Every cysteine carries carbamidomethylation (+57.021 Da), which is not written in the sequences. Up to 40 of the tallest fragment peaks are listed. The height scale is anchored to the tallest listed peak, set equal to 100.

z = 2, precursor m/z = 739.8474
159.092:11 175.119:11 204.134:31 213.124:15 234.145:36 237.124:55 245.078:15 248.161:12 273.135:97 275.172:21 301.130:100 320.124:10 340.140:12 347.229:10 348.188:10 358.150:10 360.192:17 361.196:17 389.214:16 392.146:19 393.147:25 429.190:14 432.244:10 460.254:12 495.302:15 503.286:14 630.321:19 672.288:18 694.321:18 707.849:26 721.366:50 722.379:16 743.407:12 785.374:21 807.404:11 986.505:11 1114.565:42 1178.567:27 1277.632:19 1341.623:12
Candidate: HYGAGWLSM[Oxidation]ANAGK
Confidence in the match: 99%
Formula: C65H95N19O19S
Monoisotopic mass: 1477.6772 Da
Precursor error: +2.0 ppm
Intensity explained: 61%
Precursor neutral mass: 1477.680 Da
Annotation: 159.092 [imm(W)], 204.134 [y2+], 273.135 [a2+], 275.172 [y3+], 301.130 [b2+], 340.140 [b3-H2O+], 358.150 [b3+], 389.214 [y4+], 429.190 [b4+], 460.254 [y5+], 630.321 [y7-CH4SO+], 672.288 [b6+], 694.321 [y7+], 707.849 [p-CH4SO++], 743.407 [y8-CH4SO+], 785.374 [b7+], 807.404 [y8+], 986.505 [y10-CH4SO+], 1114.565 [y12-CH4SO+], 1178.567 [y12+], 1277.632 [y13-CH4SO+], 1341.623 [y13+]

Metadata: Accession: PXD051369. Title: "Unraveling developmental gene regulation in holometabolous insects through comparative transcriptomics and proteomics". In terms of species, the sample is from Bombyx mori. Conditions of this sample: material: whole animal; time: egg, freshly laid (white); stage: egg. Proteins were proteolysed with trypsin. Instrument = Orbitrap Exploris 480; fragmentation = HCD.